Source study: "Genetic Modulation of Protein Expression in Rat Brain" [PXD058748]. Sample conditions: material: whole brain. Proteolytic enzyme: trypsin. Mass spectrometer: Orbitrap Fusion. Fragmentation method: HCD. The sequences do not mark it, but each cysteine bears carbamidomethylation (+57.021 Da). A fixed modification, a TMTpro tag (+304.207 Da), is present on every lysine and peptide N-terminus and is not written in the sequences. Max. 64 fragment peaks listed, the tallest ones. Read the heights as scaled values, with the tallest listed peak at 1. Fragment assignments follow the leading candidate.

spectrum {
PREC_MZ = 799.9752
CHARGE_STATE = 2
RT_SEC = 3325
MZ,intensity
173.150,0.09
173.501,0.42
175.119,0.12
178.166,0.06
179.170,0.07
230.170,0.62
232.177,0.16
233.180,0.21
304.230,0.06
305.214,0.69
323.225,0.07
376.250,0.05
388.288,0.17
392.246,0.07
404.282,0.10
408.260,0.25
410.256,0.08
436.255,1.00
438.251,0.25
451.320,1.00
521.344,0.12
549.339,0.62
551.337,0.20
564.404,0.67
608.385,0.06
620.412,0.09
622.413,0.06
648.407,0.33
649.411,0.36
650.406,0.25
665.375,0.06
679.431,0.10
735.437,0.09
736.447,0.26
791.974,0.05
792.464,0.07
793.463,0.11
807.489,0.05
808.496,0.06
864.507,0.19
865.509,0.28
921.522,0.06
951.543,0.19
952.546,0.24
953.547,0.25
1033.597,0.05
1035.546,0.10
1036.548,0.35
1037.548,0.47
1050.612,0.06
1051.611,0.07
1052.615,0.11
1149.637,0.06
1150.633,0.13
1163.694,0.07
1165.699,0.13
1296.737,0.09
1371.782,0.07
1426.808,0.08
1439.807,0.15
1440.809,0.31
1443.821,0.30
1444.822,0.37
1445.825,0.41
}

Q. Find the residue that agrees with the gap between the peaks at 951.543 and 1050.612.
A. A difference of 99.069 is observed; it matches valine (V), residue mass 99.068.

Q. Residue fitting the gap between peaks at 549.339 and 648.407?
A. The gap comes to 99.068. The residue that fits is valine (V), residue mass 99.068.

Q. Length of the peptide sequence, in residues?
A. 10 residues long.

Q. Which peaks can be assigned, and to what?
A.
y1 +K: 451.32
y2 +I: 564.40
y3 +D: 679.43
y4 +G: 736.45
y5 +A: 807.49
y6 +G: 864.51
y7 +S: 951.54
y8 +V: 1050.61
y9 +L: 1163.69
b1 +M: 436.26
b2 +L: 549.34
b3 +V: 648.41
b4 +S: 735.44
b5 +G: 792.46
b8 +AGD: 1035.55
a1: 408.26
a2: 521.34
a3: 620.41
cleaved tag: 305.21
y8 iso1: 1051.61

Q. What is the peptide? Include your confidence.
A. MLVSGAGDIK (99%)

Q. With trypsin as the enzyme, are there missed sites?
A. Missed sites: 0.